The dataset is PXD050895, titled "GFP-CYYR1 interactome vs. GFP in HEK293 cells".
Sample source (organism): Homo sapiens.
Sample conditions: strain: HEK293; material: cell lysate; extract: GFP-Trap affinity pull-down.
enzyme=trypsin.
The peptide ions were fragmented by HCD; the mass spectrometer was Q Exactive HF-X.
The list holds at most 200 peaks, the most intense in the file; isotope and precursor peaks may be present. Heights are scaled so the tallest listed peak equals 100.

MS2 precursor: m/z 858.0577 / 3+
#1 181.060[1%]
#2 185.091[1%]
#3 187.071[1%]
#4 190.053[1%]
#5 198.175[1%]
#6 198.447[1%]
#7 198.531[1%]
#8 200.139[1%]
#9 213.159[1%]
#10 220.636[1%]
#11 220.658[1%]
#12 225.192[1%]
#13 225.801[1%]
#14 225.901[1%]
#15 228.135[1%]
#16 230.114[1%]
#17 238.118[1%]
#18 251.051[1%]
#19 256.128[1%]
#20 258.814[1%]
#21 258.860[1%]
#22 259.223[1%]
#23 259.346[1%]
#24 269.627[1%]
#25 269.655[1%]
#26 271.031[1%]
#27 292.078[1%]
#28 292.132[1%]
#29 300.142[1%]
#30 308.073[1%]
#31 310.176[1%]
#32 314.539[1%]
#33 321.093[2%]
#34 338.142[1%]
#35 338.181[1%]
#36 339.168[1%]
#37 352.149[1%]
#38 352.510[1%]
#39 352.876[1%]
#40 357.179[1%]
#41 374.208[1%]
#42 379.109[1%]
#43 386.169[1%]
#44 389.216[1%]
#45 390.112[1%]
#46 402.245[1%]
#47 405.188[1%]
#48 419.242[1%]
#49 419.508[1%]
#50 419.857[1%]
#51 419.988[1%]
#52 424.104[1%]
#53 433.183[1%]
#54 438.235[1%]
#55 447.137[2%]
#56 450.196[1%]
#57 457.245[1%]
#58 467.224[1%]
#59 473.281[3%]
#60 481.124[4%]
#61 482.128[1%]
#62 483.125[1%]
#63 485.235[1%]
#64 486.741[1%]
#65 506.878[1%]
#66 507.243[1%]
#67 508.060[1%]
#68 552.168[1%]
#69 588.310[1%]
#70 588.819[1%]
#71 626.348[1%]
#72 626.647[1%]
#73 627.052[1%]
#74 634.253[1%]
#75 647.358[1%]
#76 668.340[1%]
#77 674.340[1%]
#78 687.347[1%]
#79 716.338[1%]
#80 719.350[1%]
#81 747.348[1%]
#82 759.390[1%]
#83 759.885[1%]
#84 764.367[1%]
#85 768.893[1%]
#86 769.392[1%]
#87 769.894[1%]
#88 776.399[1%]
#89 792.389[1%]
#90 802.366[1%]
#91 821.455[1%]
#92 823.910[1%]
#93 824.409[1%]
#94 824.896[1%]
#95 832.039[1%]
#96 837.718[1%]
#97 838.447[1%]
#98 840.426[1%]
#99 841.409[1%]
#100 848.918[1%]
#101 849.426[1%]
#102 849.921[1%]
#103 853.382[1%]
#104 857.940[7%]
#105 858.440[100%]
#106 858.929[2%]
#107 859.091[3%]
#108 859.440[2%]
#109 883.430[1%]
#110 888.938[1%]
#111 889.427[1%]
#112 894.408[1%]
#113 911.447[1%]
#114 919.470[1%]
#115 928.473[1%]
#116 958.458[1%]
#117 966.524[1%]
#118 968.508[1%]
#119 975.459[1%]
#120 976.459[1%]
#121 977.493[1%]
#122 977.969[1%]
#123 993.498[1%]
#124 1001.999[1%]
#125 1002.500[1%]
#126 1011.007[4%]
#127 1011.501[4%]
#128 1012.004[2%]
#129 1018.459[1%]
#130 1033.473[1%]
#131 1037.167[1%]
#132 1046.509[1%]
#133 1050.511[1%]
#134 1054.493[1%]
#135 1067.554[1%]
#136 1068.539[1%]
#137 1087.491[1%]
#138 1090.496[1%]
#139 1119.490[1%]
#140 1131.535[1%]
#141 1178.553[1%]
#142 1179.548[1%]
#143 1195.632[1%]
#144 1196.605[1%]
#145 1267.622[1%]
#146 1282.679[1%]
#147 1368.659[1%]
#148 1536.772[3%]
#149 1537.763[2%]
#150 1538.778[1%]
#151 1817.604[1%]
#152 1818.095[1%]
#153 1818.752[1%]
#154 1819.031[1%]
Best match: (+42.01)-M(+15.99)MCGAPSATQPATAETQHIADQVR (medium, 80%) or (+42.01)-MM(+15.99)CGAPSATQPATAETQHIADQVR (very low, 15%)
Source protein: Cystatin-B (CSTB, P04080)
Protein positions: 1-24
Taxon: Homo sapiens
Observed mass: 2571.151 Da
Interpreted peaks for the leading candidate:
1011.501	y19^2+i
1011.007	y19^2
481.124	b4
1536.772	y14
1012.004	y19^2+2i
321.093	b2
1537.763	y14+i
768.893	y14^2
485.235	int PSATQ
424.104	b3
1538.778	y14+2i
769.392	y14^2+i
1002.500	y19-17^2
482.128	b4+i
824.409	y15-17^2
838.447	y7
588.310	y5
1267.622	y11
402.245	y3
1196.605	y10
759.885	y14-18^2
357.179	int PSAT
1067.554	y9
1001.999	y19-18^2
256.128	int APS
1046.509	y20^2
966.524	y8
552.168	b5
769.894	y14^2+2i
292.078	int MCG
883.430	y16^2
823.910	y15-18^2
190.053	b1
238.118	int APS-18